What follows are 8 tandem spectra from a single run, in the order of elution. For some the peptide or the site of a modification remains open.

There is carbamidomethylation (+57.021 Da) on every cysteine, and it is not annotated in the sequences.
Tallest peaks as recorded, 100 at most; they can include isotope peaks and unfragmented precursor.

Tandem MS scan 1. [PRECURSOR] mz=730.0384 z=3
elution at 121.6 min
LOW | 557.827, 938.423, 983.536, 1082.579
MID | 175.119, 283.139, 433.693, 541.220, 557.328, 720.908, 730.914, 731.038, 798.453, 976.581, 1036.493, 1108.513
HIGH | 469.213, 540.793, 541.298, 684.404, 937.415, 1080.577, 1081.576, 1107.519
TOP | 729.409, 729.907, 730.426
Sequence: M[+15.9949]NAAHPEVAVAPGQNPGELLR picked at isotope +1
Est. probability: 90%
Other candidates: none
Formula: C93H151N29O30S
Theoretical neutral mass: 2186.0902 Da
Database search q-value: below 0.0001
Taxon: Pseudomonas putida
Annotation: y1 = 175.12, int. PGQ = 283.14, b8 2+ = 433.69, b9 2+ = 469.21, y10 2+ = 540.79, b5 = 541.22, y10 2+ 13C = 541.30, y6 = 684.40, y7 = 798.45, b9 = 937.42, b9 13C = 938.42, y9 = 983.54, b10 = 1036.49, y10 = 1080.58, y10 13C = 1081.58, y10 13C2 = 1082.58, b11 = 1107.52, b11 13C = 1108.51

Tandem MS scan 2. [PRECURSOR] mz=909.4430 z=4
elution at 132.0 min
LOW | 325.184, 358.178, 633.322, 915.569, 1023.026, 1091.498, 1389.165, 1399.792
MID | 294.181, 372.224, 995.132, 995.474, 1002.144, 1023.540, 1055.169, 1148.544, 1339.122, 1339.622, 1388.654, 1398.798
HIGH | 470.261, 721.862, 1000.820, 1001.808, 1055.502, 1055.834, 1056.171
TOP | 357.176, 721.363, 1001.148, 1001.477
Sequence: DLQIYPQVSCDGQNHFTCAPGDTITVSKKPQK picked at isotope +2
Est. probability: 35%
Other candidates: DLQIYPQVSCDGQN[+0.9840]HFTCAPGDTITVSKKPQK picked at isotope +1 (20%)
Either deamidation, or the instrument picked a heavier isotope.
Annotation for the first candidate: int. PQV = 325.18, b3 = 357.18, b3 13C = 358.18, y3 = 372.22, b4 = 470.26, b5 = 633.32, y8 = 915.57, y27 3+ = 1000.82, y27 3+ 13C = 1001.15, y27 3+ 13C2 = 1001.48, y27 3+ 13C3 = 1001.81, y28 3+ = 1055.17, y28 3+ 13C = 1055.50, y28 3+ 13C2 = 1055.83, y28 3+ 13C3 = 1056.17, y13 = 1398.80, y13 13C = 1399.79

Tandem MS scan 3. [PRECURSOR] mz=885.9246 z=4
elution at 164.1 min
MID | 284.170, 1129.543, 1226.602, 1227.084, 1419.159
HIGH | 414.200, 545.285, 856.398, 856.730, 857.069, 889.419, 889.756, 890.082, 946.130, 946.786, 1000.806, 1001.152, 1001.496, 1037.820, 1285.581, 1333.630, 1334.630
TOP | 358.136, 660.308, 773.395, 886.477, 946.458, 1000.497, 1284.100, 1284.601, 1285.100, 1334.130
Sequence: AINDQYGIVN[+0.9840]GHVETVHSFTNDQNLIDNFHK
Est. probability: 40%
Other candidates: ALNDQYGIVN[+0.9840]GHVETVHSFTNDQNLIDNFHK (40%)
The I/L forms fit the peaks equally well.
Annotation for the first candidate: y2 = 284.17, int. NDQ = 358.14, b4 = 414.20, y4 = 545.29, y5 = 660.31, y6 = 773.40, y22 3+ = 856.40, y22 3+ 13C = 856.73, y22 3+ 13C2 = 857.07, y23 3+ = 889.42, y23 3+ 13C = 889.76, y25 3+ = 946.13, y25 3+ 13C = 946.46, y25 3+ 13C2 = 946.79, y26 3+ = 1000.50, y19 2+ = 1129.54, y21 2+ = 1226.60, y22 2+ = 1284.10, y22 2+ 13C = 1284.60, y22 2+ 13C2 = 1285.10, y23 2+ = 1333.63, y23 2+ 13C = 1334.13, y23 2+ 13C2 = 1334.63

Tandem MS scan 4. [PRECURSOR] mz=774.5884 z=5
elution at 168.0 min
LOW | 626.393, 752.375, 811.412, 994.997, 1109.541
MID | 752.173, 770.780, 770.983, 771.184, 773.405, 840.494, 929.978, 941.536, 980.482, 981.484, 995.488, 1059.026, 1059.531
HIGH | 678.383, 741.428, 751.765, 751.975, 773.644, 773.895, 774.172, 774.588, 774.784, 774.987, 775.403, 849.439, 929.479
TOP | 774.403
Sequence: LPYQVQHDEHDAQACLEVIKADEVHTVDIAPAVR picked at isotope +2
Est. probability: 55%
Other candidates: none
Annotation: y6 = 626.39, y7 = 741.43, precursor-NH3 5+ = 770.78, precursor-NH3 5+ 13C = 770.98, precursor-NH3 5+ 13C2 = 771.18, y8 = 840.49, b7-NH3 = 849.44, y9 = 941.54

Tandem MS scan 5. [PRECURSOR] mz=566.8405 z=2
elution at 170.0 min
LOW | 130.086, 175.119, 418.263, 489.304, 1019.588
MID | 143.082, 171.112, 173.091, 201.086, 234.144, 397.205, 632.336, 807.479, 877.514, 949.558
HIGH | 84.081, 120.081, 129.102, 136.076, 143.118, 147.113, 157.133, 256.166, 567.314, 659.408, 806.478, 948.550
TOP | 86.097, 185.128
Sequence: LAAAFGLASLAK
Est. probability: 99%
Other candidates: none
Formula: C53H89N13O14
Theoretical neutral mass: 1131.6652 Da
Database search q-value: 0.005
Taxon: Pseudomonas putida
Annotation: K-NH3 immonium = 84.08, L/I immonium = 86.10, F immonium = 120.08, y1-H2O = 129.10, y1-NH3 = 130.09, int. AA = 143.08, int. GL-CO = 143.12, y1 = 147.11, a2 = 157.13, int. GL = 171.11, b2 = 185.13, b3 = 256.17, y4 = 418.26, y5 = 489.30, y7 = 659.41, y8 = 806.48, y8 13C = 807.48, y9 = 877.51, y10 = 948.55, y10 13C = 949.56, y11 = 1019.59

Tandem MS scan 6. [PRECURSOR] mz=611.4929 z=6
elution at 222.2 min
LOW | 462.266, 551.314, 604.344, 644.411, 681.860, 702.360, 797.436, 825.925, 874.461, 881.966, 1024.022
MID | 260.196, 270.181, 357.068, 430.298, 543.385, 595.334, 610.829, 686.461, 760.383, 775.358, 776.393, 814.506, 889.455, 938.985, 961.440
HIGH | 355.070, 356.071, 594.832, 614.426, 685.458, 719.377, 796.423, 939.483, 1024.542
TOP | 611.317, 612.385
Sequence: AVVVLDENDKVLHSELVGEIADEPNYEAALAVLK picked at isotope +1
Est. probability: 75%
Other candidates: AVVVLDEN[+0.9840]DKVLHSELVGEIADEPNYEAALAVLK (10%)
Either deamidation, or the instrument picked a heavier isotope.
Taxon: Pseudomonas putida
Annotation for the first candidate: y2 = 260.20, b3 = 270.18, y4 = 430.30, y5 = 543.39, y11 2+ = 594.83, y11 2+ 13C = 595.33, y6 = 614.43, y7 = 685.46, y7 13C = 686.46, y8 = 814.51, b19 2+ = 1024.02

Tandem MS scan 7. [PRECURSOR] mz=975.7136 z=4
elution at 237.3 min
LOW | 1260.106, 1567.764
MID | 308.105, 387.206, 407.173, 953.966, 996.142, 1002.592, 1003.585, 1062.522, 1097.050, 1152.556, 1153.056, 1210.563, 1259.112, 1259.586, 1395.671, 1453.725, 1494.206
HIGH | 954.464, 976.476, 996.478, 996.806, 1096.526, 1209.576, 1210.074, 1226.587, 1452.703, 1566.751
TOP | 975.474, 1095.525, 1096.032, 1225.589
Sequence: LICFVYDPEGWVNNPWGLESDLNRKDNDFEVR picked at isotope +3
Est. probability: 60%
Other candidates: none
Annotation: b3 = 387.21, int. CFV = 407.17, y16 2+ = 953.97, y16 2+ 13C = 954.46, y25 3+ = 996.14, y25 3+ 13C = 996.48, y25 3+ 13C2 = 996.81, y18 2+ = 1095.53, y18 2+ 13C = 1096.03, y18 2+ 13C2 = 1096.53, y19 2+ = 1152.56, y19 2+ 13C = 1153.06, y20 2+ = 1209.58, y20 2+ 13C = 1210.07, y21 2+ = 1259.11

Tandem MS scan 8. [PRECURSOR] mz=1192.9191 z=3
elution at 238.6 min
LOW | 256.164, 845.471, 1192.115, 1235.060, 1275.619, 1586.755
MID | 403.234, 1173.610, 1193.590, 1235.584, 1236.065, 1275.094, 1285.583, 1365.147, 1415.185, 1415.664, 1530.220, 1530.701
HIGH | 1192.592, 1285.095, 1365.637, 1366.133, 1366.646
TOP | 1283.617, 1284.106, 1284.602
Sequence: AIAFLTEVYPPGADTGAEMLTHDGEETGILLEGR picked at isotope +3
Est. probability: 60%
Other candidates: none
Annotation: b3 = 256.16, b4 = 403.23, b8 = 845.47, y11 = 1173.61, y24 2+ = 1235.06, y25-NH3 2+ = 1275.09, y25 2+ = 1283.62, y26 2+ = 1365.15

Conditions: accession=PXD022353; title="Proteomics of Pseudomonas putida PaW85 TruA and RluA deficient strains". The sample derives from Pseudomonas putida KT2440. The sample: strain: PaW85 (KT2440 isogenic); material: whole cells; genotype: truA deletion; medium: M9 glucose + casamino acids; time: mid-log phase. Proteolysis: trypsin. These spectra were measured on LTQ Orbitrap XL.